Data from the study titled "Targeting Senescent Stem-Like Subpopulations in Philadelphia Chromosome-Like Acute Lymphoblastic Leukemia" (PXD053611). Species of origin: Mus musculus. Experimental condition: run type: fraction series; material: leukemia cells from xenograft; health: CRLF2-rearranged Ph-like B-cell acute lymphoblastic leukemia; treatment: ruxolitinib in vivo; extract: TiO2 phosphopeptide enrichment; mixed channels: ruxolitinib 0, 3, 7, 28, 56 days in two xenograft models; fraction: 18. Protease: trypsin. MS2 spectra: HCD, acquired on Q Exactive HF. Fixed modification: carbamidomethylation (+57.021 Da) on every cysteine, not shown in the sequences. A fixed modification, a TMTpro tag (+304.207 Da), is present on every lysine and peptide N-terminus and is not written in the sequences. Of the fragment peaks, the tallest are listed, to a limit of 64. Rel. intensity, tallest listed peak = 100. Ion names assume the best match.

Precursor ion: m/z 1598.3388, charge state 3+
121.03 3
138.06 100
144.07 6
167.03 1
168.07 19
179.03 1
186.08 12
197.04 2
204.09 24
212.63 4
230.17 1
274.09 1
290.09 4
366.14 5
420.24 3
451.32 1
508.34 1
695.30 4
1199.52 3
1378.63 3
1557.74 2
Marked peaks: no ion series assigned
Leading candidate: no reliable match
Measured neutral mass: 4791.995 Da